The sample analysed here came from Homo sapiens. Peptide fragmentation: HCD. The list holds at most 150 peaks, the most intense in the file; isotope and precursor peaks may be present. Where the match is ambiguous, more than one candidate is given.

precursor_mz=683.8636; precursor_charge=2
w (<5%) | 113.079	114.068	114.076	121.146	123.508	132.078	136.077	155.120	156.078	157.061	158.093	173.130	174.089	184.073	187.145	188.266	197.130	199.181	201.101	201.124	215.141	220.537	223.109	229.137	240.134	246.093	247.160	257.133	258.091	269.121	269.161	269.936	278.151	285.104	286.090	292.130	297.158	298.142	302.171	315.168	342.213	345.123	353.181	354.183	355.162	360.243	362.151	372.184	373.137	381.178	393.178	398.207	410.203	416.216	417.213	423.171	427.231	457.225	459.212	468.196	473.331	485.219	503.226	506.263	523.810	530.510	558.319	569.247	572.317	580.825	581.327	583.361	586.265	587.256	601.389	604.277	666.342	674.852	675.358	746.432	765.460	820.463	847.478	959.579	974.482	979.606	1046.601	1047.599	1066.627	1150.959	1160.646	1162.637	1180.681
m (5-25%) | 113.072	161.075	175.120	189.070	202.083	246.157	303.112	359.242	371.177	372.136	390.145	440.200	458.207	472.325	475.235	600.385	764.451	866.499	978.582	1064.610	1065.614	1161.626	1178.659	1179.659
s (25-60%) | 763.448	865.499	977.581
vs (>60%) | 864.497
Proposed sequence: GMNSLTYQLLAR
Probability: 99%
Lower-ranked matches: none
Chemical formula: C59H99N17O18S
Share of listed intensity explained: 85%
Bond coverage: 10 of 11
From protein: Beta-1,4-galactosyltransferase 3 (B4GALT3, O60512)
Position in protein: 318-329
Measured neutral mass: 1365.713 Da
Order taken from the database: G1-M2
Peaks accounted for:
- 136.077: Imm-Y
- 158.093: y1-17
- 161.075: a2
- 173.130: internal SL-28
- 174.089: internal NS-28
- 175.120: y1
- 184.073: internal NS-18
- 187.145: internal LT-28
- 189.070: b2
- 197.130: internal LT-18
- 201.124: internal SL
- 202.083: internal NS
- 215.141: internal LT
- 246.093: internal MN
- 246.157: y2
- 247.160: y2 iso1
- 285.104: b3-18
- 286.090: b3-17
- 292.130: internal YQ
- 297.158: internal NSL-18
- 302.171: internal SLT
- 303.112: b3
- 315.168: internal NSL
- 342.213: y3-17
- 359.242: y3
- 360.243: y3 iso1
- 362.151: a4
- 372.136: b4-18
- 373.137: b4-18 iso1
- 390.145: b4
- 393.178: internal TYQ
- 416.216: internal NSLT
- 472.325: y4
- 473.331: y4 iso1
- 475.235: a5
- 485.219: b5-18
- 503.226: b5
- 506.263: internal LTYQ
- 523.810: y9-18^2
- 580.825: y10-18^2
- 581.327: y10-18^2 iso1
- 583.361: y5-17
- 586.265: b6-18
- 587.256: b6-17
- 600.385: y5
- 601.389: y5 iso1
- 604.277: b6
- 674.852: precursor-18^2
- 675.358: precursor-18^2 iso1
- 763.448: y6
- 764.451: y6 iso1
- 765.460: y6 iso2
- 847.478: y7-17
- 864.497: y7
- 865.499: y7 iso1
- 866.499: y7 iso2
- 959.579: y8-18
- 977.581: y8
- 978.582: y8 iso1
- 1046.601: y9-18
- 1047.599: y9-18 iso1
- 1064.610: y9
- 1065.614: y9 iso1
- 1066.627: y9 iso2
- 1160.646: y10-18
- 1161.626: y10-17
- 1162.637: y10-17 iso1
- 1178.659: y10
- 1179.659: y10 iso1